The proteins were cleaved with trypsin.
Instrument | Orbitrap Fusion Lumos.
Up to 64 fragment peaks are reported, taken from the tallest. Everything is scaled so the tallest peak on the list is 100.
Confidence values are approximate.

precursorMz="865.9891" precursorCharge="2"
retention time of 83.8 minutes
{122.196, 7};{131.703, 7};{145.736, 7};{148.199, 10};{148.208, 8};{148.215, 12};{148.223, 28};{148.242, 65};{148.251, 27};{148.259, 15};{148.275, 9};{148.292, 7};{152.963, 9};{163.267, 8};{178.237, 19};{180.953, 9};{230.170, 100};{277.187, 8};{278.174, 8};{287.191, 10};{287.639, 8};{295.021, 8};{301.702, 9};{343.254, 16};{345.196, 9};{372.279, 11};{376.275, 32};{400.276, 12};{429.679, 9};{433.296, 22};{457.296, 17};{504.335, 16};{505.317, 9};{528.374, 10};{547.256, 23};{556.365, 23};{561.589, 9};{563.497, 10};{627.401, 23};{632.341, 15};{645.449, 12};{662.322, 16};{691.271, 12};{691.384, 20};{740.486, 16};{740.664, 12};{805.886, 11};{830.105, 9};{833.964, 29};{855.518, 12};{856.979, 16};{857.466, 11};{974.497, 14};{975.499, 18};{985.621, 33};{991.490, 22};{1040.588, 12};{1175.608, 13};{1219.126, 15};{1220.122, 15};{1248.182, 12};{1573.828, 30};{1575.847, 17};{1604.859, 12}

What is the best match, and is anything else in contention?
[TMT6plex]-GLGVALGQDGEEK[TMT6plex] (confidence 0.99)

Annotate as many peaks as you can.
376.275 (y(1)), 505.317 (y(2)), 691.384 (y(4)), 991.490 (y(7)), 1175.608 (y(9)), 287.191 (b(1)), 400.276 (b(2)), 457.296 (b(3)), 556.365 (b(4)), 627.401 (b(5)), 740.486 (b(6)), 1040.588 (b(9)), 372.279 (a(2)), 856.979 (prec-H2O²⁺), 857.466 (prec-NH3²⁺), 230.170 (whole tag)

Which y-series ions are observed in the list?
y1, y2, y4, y7 and y9.

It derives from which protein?
EF-hand domain-containing protein (SLC25A24, A0ABI7Y9C3), residues 50 to 62.